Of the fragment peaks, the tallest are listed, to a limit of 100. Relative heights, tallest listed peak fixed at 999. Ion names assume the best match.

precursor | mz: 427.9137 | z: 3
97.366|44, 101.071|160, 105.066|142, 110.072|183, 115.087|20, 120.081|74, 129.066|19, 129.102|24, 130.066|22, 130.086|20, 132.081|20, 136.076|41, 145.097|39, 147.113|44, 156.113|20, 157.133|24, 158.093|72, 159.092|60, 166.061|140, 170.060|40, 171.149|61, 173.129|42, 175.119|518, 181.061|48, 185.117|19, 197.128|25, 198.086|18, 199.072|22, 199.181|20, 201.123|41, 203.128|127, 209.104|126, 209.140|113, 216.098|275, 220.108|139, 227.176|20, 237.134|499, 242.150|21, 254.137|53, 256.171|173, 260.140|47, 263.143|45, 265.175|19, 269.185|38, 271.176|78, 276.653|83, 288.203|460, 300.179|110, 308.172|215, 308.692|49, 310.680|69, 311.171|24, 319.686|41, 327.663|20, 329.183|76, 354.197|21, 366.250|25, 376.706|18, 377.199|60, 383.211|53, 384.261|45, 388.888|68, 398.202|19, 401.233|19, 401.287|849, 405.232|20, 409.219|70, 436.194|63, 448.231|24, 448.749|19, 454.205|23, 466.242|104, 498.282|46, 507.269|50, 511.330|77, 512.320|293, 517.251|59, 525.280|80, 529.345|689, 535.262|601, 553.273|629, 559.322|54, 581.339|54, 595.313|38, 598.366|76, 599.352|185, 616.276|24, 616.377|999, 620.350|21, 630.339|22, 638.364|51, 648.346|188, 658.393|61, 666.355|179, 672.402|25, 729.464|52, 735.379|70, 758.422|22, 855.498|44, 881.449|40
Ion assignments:
- y1 +R, 175.119
- y2 +L, 288.203
- y3 +L, 401.287
- y4 +Q, 529.345
- y4^2, 265.175
- y5 +S, 616.377
- y5^2, 308.692
- y6 +L, 729.464
- b2 +VH, 237.134
- b3 +A, 308.172
- b4 +T, 409.219
- b5 +G, 466.242
- b6 +S, 553.273
- b7 +L, 666.355
- b8^2 +S, 377.199
- b9 +Q, 881.449
- y1-17, 158.093
- y2-17, 271.176
- y3-17, 384.261
- y4-17, 512.320
- y5-18, 598.366
- y5-17, 599.352
- y5-17^2, 300.179
- y8-18, 855.498
- b5-18, 448.231
- b6-18, 535.262
- b7-18, 648.346
- b8-18, 735.379
- a2, 209.140
- a6, 525.280
- a7, 638.364
- internal-SL-28, 173.129
- internal-SQ-18, 198.086
- internal-LL-28, 199.181
- internal-SL, 201.123
- internal-HA, 209.104
- internal-SQ, 216.098
- internal-LL, 227.176
- internal-QL, 242.150
- internal-LSQ-18, 311.171
- internal-LSQ, 329.183
- immonium Q, 101.071
- immonium H, 110.072
Candidate sequences:
1. VHATGSLSQLLR, probability 0.99
Modifications: none
Monoisotopic mass: 1280.7201 Da
Intensity explained: 76%
Backbone bonds with an ion: 10 of 11
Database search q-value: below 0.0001
From protein: DNA-binding transcriptional regulator NtrC (Pden_4129, A1B9J9)
Species: Paracoccus denitrificans
Order not shown by the fragments: V1-H2

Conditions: The biological material was derived from Paracoccus denitrificans SD1. Sample details: material: cells. For digestion, trypsin was used. Spectra were acquired by HCD fragmentation; the instrument was Orbitrap Exploris 480.